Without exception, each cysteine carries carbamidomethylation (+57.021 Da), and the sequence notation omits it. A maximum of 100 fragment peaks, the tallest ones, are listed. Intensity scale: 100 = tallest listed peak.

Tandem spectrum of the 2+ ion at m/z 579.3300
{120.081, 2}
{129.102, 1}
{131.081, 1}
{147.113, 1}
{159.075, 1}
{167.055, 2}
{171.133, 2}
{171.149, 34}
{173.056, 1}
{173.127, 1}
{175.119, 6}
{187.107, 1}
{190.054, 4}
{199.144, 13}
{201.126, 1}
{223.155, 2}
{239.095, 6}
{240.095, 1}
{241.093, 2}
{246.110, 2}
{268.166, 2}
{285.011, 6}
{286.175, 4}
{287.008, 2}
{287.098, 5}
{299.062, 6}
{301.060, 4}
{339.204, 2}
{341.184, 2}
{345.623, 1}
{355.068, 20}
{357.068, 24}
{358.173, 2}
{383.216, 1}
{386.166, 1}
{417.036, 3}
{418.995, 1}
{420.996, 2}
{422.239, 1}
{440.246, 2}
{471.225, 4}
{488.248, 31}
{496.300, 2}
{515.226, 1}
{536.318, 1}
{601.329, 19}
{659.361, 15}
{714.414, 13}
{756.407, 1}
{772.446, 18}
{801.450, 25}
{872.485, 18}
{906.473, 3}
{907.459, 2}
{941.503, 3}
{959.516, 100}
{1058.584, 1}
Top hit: VVSASLLPSER, probability 0.99
Formula: C50H88N14O17
Calculated mass: 1156.6452 Da
Bonds covered: 8 of 10
Protein match: Trafficking protein particle complex subunit 10 (LOC113499227, A0A7E5W447)
Neutral mass: 1156.645 Da
Order not fixed by the main ion series: P8-E10
Ions assigned: 175.119 [y1+], 488.248 [y4+], 601.329 [y5+], 714.414 [y6+], 801.450 [y7+], 872.485 [y8+], 959.516 [y9+], 1058.584 [y10+], 199.144 [b2+], 286.175 [b3+], 471.225 [y4-NH3+], 941.503 [y9-H2O+], 268.166 [b3-H2O+], 339.204 [b4-H2O+], 171.149 [a2+], 131.081 [SA-CO internal], 159.075 [SA internal], 173.127 [SL-CO internal], 187.107 [VS internal], 201.126 [SL internal], 246.110 [SAS internal]

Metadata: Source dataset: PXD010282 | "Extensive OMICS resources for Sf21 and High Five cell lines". Species in the dataset: Spodoptera frugiperda and Trichoplusia ni. enzyme=trypsin. Charge deconvolution was applied to those fragments whose charge was readable.